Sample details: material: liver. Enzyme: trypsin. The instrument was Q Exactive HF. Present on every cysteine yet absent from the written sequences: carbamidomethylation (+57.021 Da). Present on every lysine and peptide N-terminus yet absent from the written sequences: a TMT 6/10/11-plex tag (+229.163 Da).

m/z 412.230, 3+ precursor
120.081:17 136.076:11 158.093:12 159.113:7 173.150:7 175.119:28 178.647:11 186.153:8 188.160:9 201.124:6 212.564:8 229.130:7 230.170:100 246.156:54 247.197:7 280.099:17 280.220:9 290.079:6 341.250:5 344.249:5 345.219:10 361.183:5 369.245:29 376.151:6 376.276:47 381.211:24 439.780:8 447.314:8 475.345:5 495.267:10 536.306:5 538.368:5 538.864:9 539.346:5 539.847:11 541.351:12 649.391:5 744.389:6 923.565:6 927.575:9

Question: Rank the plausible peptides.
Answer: RPYDLDAR
Reliability: 0.99

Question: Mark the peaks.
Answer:
m/z 136.08: immonium Y
m/z 158.09: y1-NH3
m/z 175.12: y1
m/z 229.13: y2-NH3
m/z 230.17: tag ion
m/z 246.16: y2
m/z 361.18: y3
m/z 376.15: internal-PYD
m/z 381.21: b4++
m/z 495.27: b6++
m/z 744.39: b4-NH3

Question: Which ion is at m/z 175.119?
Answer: m/z 175.119 is due to y1, that is, the last residue (R), charge 1+.

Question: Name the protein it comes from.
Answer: Scaffold attachment factor B2 (Safb2, Q80YR5), residues 772 to 779.